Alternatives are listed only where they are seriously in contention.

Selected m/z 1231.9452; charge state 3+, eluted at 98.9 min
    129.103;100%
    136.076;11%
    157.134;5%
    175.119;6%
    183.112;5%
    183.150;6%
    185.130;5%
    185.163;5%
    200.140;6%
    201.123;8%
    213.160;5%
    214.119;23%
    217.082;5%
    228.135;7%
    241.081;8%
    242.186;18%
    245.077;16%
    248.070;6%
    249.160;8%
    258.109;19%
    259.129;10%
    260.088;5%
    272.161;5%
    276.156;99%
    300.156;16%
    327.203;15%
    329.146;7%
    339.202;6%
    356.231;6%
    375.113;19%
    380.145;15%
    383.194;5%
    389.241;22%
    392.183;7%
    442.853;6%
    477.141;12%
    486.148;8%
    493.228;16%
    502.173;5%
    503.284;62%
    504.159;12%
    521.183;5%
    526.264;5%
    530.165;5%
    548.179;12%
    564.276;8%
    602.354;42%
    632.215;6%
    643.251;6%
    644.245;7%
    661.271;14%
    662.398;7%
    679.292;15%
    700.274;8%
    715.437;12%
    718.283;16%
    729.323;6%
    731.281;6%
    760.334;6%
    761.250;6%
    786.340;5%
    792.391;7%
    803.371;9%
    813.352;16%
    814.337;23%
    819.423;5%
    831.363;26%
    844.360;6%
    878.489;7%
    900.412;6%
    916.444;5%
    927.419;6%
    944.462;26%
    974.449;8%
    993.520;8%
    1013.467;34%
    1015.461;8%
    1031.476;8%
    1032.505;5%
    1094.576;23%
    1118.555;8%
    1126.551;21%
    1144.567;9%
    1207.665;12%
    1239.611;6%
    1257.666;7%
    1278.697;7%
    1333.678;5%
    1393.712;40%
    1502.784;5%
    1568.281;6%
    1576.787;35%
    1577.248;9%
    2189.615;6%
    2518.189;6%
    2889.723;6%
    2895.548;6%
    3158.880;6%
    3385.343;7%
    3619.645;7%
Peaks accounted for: y2 +KE 276.156, y3 +L 389.241, y4 +N 503.284, y5 +V 602.354, y6 +I 715.437, y7 +Y 878.489, y8 +D 993.520, y9 +T 1094.576, y10 +L 1207.665, y11 +A 1278.697, y12 +D 1393.712, b7 760.334, b8 +A 831.363, b9 +I 944.462, b10 +S 1031.476, b11 +L 1144.567, b12 +I 1257.666, y2-NH3 259.129, b8-H2O 813.352, b8-NH3 814.337, b9-NH3 927.419, b10-H2O 1013.467, b11-H2O 1126.551, a8 803.371, AI-CO internal 157.134, IS-H2O internal 183.112, AI internal 185.130, IV-CO internal 185.163, NL-CO internal 200.140, IS internal 201.123, IV internal 213.160, VN internal 214.119, TD internal 217.082, NL internal 228.135, LK internal 242.186, DE internal 245.077, SC[Carbamidomethyl] internal 248.070, EQ internal 258.109, SGD internal 260.088, AIS internal 272.161, DAI internal 300.156, IVN internal 327.203, QEA internal 329.146, NLK internal 356.231, SGDD internal 375.113, TDY internal 380.145, DYI internal 392.183, SC[Carbamidomethyl]ND internal 477.141, LTDY internal 493.228, imm(Y) 136.076
Match: IGISC[Carbamidomethyl]NDAISLIVSGDDEQEAIDALTDYIVNLKE, 99%
Explained intensity: 63%; Cleavages seen: 17 of 33; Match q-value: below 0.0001; Neutral mass: 3692.814 Da

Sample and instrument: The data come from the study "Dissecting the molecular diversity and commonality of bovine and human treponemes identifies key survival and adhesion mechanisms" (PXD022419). Sample details: material: cell pellet. The proteins were cleaved with trypsin. Acquisition instrument: Q Exactive.